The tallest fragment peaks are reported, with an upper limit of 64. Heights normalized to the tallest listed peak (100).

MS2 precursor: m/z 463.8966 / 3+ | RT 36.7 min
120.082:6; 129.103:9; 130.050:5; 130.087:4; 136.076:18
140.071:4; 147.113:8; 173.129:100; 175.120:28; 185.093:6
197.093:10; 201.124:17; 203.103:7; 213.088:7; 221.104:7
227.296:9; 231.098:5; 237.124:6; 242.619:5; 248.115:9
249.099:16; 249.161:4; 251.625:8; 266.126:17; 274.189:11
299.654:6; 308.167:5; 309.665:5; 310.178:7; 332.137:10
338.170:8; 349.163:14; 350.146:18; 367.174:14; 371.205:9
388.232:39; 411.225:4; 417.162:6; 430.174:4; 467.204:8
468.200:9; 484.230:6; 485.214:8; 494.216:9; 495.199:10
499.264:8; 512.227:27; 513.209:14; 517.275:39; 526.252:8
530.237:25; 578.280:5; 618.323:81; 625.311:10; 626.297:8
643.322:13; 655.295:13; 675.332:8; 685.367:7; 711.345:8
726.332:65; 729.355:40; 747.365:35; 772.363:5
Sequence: QHTYIETENVR (99%)
Precursor mass error: -0.3 ppm; Matched intensity: 55%; Bond coverage: 9 of 10; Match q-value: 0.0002; Neutral mass: 1388.668 Da; Order not shown by the fragments: Q1-H2
Peaks accounted for:
136.08: Y immonium
175.12: y1
203.10: internal-ET-CO
213.09: internal-ET-H2O
231.10: internal-ET
248.12: b2-H2O
249.10: b2-NH3
266.13: b2
274.19: y2
309.67: y5++
349.16: b3-H2O
350.15: b3-NH3
367.17: b3
371.21: y3-NH3
388.23: y3
499.26: y4-H2O
512.23: b4-H2O
513.21: b4-NH3
517.28: y4
530.24: b4
618.32: y5
625.31: b5-H2O
626.30: b5-NH3
643.32: b5
729.36: y6-H2O
747.37: y6
772.36: b6

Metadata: The sample material stems from Arabidopsis thaliana. Sample details: strain: Col-0; material: seedlings, 7-day-old; extract: streptavidin pull-down of biotinylated proteins, on-bead trypsin digest. Peptides were produced with trypsin as the protease. Setup: Orbitrap Exploris 480, HCD.